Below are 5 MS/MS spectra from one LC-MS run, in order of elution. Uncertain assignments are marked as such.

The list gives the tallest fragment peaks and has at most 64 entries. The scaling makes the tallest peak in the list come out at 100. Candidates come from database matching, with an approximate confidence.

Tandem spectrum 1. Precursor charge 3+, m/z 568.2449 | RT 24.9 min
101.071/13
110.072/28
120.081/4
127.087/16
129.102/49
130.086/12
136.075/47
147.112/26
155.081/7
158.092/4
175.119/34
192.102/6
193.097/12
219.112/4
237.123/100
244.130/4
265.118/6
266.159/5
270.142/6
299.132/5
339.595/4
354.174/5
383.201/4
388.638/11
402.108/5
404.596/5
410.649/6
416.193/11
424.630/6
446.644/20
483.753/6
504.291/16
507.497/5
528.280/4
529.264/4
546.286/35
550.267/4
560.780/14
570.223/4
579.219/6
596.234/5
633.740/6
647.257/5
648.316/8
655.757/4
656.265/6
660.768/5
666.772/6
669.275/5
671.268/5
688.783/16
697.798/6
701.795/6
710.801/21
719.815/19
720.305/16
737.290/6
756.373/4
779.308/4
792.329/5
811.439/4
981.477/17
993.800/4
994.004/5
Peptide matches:
* TYTC[Carbamidomethyl]NVDHKPSNTK with a potassium ion in place of a proton (+37.956 Da) (unlocalised): 40%
Observed mass: 1701.713 Da
Ion assignments: [(237.123, "a2"), (129.102, "y1-H2O"), (136.075, "immonium Y"), (546.286, "y5"), (110.072, "immonium H"), (147.112, "y1"), (710.801, "y12-H2O++"), (719.815, "y12++"), (130.086, "y1-NH3"), (265.118, "b2"), (579.219, "b9++"), (660.768, "y11-NH3++"), (266.159, "internal HK"), (792.329, "y13-H2O++"), (669.275, "y11++"), (299.132, "internal PSN"), (671.268, "b11++"), (528.280, "y5-H2O"), (811.439, "y7"), (529.264, "y5-NH3"), (570.223, "b9-H2O++")]

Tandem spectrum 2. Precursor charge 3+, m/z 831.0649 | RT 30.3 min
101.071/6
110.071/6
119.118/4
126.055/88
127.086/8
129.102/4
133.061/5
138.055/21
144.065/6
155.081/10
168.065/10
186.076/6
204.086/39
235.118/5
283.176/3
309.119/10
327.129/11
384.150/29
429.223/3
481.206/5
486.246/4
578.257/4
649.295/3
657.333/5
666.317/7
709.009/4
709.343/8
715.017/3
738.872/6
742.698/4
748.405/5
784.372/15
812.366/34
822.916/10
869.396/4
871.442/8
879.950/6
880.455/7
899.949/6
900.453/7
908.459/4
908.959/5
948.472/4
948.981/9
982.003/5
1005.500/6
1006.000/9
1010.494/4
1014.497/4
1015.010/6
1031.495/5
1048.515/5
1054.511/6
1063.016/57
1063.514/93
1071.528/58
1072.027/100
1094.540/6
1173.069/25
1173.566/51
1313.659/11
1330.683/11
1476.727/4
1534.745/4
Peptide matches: not identified
Observed mass: 2490.173 Da

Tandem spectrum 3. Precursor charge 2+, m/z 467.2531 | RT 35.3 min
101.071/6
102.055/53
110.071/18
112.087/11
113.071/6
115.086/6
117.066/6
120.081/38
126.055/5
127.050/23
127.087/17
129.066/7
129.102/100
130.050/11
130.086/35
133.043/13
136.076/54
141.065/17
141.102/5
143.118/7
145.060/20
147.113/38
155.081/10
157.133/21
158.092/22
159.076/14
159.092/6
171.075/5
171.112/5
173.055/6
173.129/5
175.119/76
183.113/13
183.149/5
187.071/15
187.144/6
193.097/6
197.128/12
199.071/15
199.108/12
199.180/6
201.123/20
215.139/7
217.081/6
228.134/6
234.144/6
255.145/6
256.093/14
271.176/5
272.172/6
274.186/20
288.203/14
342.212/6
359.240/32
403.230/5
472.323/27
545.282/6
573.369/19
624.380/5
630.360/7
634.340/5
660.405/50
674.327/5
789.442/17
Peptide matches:
* GSESTLALR: 99%
Chemical formula: C38H68N12O15
Error: -1.1 ppm
Species: Homo sapiens
Observed mass: 932.492 Da
Ion assignments: [(175.119, "y1"), (102.055, "immonium E"), (660.405, "y6"), (359.240, "y3"), (472.323, "y4"), (127.050, "b2-H2O"), (158.092, "y1-NH3"), (145.060, "b2"), (573.369, "y5"), (789.442, "y7"), (288.203, "y2"), (256.093, "b3-H2O"), (112.087, "immonium R-NH3"), (342.212, "y3-NH3"), (117.066, "a2"), (271.176, "y2-NH3")]

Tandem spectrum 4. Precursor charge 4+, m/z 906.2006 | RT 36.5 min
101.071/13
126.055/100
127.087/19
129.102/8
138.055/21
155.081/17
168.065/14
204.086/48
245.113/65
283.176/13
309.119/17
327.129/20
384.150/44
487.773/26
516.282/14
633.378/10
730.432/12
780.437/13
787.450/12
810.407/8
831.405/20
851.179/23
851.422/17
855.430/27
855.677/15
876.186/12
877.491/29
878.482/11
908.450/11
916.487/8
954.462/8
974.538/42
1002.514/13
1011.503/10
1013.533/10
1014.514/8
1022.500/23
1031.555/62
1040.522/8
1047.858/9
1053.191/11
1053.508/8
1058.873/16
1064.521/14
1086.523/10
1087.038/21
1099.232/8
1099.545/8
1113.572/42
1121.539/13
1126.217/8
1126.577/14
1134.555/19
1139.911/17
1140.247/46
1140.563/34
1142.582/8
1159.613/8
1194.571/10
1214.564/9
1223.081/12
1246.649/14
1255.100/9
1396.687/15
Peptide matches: unknown
Observed mass: 3620.773 Da

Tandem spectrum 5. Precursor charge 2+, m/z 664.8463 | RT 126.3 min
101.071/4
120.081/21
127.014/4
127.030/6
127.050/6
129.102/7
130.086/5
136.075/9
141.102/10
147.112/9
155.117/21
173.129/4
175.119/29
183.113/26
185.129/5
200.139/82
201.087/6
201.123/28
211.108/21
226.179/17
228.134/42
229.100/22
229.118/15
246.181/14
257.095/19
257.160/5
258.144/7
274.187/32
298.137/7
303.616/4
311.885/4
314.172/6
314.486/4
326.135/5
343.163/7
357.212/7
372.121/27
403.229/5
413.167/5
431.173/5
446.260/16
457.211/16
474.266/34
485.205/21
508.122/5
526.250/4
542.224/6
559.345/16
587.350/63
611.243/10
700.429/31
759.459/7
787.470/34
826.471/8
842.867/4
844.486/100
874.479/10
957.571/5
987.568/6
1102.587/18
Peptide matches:
* C[Pyro-carbamidomethyl]LDLGSIIAEVR: 75%
Observed mass: 1327.678 Da
Ion assignments: [(844.486, "y8"), (587.350, "y5"), (474.266, "y4"), (787.470, "y7"), (274.187, "y2"), (700.429, "y6"), (175.119, "y1"), (201.123, "internal SI"), (372.121, "b3"), (183.113, "internal SI-H2O"), (229.100, "a2"), (485.205, "b4"), (257.095, "b2"), (457.211, "a4"), (229.118, "internal LD"), (611.243, "b6-H2O"), (826.471, "y8-H2O"), (258.144, "internal LGS"), (542.224, "b5"), (201.087, "internal AE"), (314.172, "internal IAE"), (185.129, "internal IA"), (257.160, "y2-NH3"), (957.571, "y9"), (403.229, "y3"), (173.129, "internal SI-CO")]

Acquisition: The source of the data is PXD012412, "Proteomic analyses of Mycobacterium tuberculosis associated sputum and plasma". The study covers Mycobacterium tuberculosis and Homo sapiens. Proteomic survey of sputum and blood plasma from people with active tuberculosis, latent tuberculosis and healthy individuals, aiming to find biomarkers that distinguish infection outcomes. Sample conditions: extract: FASP tryptic digest. Proteolysis was carried out with trypsin. Fragment spectra were generated by HCD and measured on Q Exactive.